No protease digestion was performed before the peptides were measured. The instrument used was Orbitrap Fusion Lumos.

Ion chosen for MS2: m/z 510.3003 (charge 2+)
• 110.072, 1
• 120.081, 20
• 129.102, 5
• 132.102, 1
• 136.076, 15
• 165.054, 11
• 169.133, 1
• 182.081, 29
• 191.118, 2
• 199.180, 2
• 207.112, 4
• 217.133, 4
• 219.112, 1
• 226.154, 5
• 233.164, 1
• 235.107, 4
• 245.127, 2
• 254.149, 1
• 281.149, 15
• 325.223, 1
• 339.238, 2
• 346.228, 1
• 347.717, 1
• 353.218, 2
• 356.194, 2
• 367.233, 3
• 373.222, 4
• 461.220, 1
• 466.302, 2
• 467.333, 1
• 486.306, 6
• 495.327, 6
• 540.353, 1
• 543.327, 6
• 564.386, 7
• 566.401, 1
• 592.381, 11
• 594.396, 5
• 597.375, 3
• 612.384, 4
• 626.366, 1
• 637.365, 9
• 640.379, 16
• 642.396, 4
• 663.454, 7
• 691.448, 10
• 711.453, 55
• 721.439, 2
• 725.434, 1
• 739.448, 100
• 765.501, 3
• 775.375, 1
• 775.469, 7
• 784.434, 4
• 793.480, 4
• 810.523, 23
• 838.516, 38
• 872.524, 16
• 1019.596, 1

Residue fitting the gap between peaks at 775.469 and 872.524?
The spacing of 97.055 matches proline (P), whose residue mass is 97.053.

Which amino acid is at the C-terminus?
Tyrosine, written Y.

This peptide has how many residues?
It contains 9 residues.

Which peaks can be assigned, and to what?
{"182.081": "y1 +Y", "281.149": "y2 +V", "775.469": "y7", "872.524": "y8 +P", "245.127": "b2 +FP", "373.222": "b3 +K", "486.306": "b4 +L", "543.327": "b5 +G", "640.379": "b6 +P", "739.448": "b7 +V", "838.516": "b8 +V", "356.194": "b3-NH3", "721.439": "b7-H2O", "217.133": "a2", "612.384": "a6", "711.453": "a7", "810.523": "a8", "1019.596": "precursor", "226.154": "int. PK", "254.149": "int. GPV", "339.238": "int. PKL", "353.218": "int. GPVV", "367.233": "int. LGPV", "592.381": "int. PKLGPV", "120.081": "immonium F", "136.076": "immonium Y"}

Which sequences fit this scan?
- FPKLGPVVY	99%

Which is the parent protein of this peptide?
E3 ubiquitin-protein ligase MARCHF5 (MARCHF5, Q9NX47, Homo sapiens), residues 76 to 84.

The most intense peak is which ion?
m/z 739.448, ion b7, the first 7 residues (FPKLGPV), charge 1+.